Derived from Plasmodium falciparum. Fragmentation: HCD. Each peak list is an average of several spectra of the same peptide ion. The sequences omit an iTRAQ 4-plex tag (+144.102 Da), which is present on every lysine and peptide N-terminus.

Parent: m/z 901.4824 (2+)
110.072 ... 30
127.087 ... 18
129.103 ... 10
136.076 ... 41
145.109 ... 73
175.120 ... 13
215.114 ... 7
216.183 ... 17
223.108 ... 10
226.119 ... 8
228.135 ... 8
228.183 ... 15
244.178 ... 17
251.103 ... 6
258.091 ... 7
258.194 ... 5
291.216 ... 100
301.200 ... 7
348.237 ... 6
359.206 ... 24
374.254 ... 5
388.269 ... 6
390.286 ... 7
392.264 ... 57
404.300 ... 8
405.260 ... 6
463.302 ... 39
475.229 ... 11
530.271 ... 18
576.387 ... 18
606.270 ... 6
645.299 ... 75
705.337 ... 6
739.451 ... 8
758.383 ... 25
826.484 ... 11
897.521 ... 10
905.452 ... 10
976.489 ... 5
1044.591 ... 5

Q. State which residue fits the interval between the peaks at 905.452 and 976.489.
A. A residue mass of 71.037, that of alanine (A), matches the observed gap of 71.037.

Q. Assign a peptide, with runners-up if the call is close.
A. VDGNDLFASYLATK 99%

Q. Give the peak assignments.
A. y1+ (291.216); y2+ (392.264); y3+ (463.302); y4+ (576.387); y5+ (739.451); y6+ (826.484); y7+ (897.521); y8+ (1044.591); b1+ (244.178); b2+ (359.206); b4+ (530.271); b5+ (645.299); b6+ (758.383); b7+ (905.452); b8+ (976.489); y2-H2O+ (374.254); a1+ (216.183); internal SY-CO (223.108); internal SY (251.103); Imm-Y (136.076); tag ion (145.109)

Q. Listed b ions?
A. b1, b2, b4, b5, b6, b7 and b8.

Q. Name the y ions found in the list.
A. y1, y2, y3, y4, y5, y6, y7 and y8.

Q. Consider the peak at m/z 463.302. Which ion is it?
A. The signal at m/z 463.302 is annotated y3+: the last 3 residues (ATK), charge 1+.